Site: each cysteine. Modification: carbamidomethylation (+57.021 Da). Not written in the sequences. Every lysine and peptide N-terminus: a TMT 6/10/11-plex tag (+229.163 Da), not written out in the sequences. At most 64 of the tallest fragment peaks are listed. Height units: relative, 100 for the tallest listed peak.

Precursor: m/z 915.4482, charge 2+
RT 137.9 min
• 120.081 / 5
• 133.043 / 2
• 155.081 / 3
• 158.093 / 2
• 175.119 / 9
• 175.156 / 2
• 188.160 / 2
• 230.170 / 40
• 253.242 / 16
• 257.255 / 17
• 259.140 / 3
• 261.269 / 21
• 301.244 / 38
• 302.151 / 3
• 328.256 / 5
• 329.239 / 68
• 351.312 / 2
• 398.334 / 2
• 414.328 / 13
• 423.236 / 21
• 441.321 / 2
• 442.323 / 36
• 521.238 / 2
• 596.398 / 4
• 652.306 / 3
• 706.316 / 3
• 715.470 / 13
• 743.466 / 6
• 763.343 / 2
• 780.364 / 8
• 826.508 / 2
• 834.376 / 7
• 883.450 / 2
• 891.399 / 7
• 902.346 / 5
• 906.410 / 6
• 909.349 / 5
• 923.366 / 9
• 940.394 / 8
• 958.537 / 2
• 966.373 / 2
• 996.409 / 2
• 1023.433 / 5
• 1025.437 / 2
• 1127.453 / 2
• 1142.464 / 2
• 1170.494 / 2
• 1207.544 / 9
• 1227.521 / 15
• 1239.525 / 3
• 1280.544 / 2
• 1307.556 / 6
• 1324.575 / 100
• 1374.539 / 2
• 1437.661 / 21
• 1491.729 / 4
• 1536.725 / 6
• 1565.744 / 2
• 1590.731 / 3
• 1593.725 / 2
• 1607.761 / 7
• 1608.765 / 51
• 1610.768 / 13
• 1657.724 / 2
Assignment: VIPGFM[+15.9949]CQGGDFTR
Conf.: firm
Formula: C77[13C]4H125N20[15N]O23S2
Monoisotopic mass: 1828.8803 Da
Intensity explained: 67%
Backbone bonds with an ion: 9 of 13
Organism: Mytilus galloprovincialis
Measured neutral mass: 1828.882 Da
Assignments: 175.119 [y1], 423.236 [y3], 652.306 [y6], 780.364 [y7], 940.394 [y8], 329.239 [b1], 442.323 [b2], 596.398 [b4], 743.466 [b5], 158.093 [y1-NH3], 259.140 [y2-NH3], 521.238 [y4-NH3], 763.343 [y7-NH3], 923.366 [y8-NH3], 1023.433 [y9-CH4SO], 1170.494 [y10-CH4SO], 1227.521 [y11-CH4SO], 1324.575 [y12-CH4SO], 1437.661 [y13-CH4SO], 826.508 [b6-CH4SO], 1536.725 [b12-H2O], 301.244 [a1], 414.328 [a2], 715.470 [a5], 883.450 [prec-CH4SO²⁺], 302.151 [PGF internal], 120.081 [immonium F], 133.043 [immonium C(cam)], 230.170 [tag ion]

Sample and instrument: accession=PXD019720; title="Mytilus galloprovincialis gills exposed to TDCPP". Sample origin: Mytilus galloprovincialis. The sample: run type: fraction series; material: gills; mixed conditions: control, solvent control (acetone) and TDCPP 10 µg/L at 7 and 28 days; extract: high pH reversed-phase peptide fraction; fraction: fraction 7. The protease used was trypsin. Measured on LTQ Orbitrap Elite.